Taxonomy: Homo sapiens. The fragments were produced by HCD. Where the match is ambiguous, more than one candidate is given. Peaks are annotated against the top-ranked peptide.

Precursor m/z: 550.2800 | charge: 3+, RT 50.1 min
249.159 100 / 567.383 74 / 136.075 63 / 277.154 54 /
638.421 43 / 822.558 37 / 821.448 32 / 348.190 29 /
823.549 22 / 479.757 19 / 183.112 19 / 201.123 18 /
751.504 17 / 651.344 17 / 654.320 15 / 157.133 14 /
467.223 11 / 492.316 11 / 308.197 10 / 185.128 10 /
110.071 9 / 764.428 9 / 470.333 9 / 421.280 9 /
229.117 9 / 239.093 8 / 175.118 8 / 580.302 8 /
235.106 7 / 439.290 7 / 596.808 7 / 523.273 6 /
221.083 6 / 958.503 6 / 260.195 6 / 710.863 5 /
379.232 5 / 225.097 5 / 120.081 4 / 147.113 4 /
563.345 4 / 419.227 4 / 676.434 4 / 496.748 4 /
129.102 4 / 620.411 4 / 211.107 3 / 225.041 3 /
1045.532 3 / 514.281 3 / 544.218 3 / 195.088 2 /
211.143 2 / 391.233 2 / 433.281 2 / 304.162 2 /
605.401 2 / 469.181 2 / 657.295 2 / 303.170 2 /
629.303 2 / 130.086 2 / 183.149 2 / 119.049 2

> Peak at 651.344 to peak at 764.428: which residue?
The two peaks differ by 113.084; this matches leucine or isoleucine (L/I), residue mass 113.084.

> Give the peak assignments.
175.118,y1
304.162,y2
467.223,y3
580.302,y4
651.344,y5
764.428,y6
821.448,y7
958.503,y8
479.757,y8++
1045.532,y9
523.273,y9++
596.808,y10++
654.320,y11++
710.863,y12++
229.117,b2
211.107,b2-H2O
201.123,a2
348.190,internal ALY
110.071,imm H
120.081,imm F
136.075,imm Y

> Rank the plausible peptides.
EVIDFSHGLALYER - confident, 99%

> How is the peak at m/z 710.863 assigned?
m/z 710.863 = y12++; the last 12 residues (IDFSHGLALYER), charge 2+.

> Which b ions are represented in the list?
b2.

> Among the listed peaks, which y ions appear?
y1, y2, y3, y4, y5, y6, y7, y8, y9, y10, y11 and y12.